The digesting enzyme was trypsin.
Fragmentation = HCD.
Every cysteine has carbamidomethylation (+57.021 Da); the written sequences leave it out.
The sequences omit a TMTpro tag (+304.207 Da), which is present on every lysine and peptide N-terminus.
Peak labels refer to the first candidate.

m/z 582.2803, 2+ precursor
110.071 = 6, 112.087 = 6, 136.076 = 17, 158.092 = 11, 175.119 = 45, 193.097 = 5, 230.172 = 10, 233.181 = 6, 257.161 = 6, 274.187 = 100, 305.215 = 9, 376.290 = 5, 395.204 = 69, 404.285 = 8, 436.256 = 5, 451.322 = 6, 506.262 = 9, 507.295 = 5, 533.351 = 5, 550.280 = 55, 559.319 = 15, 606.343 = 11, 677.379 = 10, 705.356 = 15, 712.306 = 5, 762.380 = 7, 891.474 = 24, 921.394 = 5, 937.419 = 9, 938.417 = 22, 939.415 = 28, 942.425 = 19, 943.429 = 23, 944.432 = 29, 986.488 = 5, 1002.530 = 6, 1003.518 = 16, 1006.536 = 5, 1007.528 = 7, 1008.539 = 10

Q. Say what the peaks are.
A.
ion	m/z
R-NH3 immonium	112.087
Y immonium	136.076
y1-NH3	158.092
y1	175.119
tag ion	305.215
y3	395.204
b1	436.256
b2	507.295
parent-CH4SO++	550.280
b4-CH4SO	705.356
b5-CH4SO	762.380

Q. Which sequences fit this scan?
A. MAM(+15.99)DGYR [high, 90%]; else M(+15.99)AMDGYR [very low, 10%]
The doubt is over which residue is modified.

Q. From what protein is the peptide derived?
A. General transcription factor 3C polypeptide 3 (GTF3C3, Q9Y5Q9), residues 269 to 275.

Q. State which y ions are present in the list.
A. y1 and y3.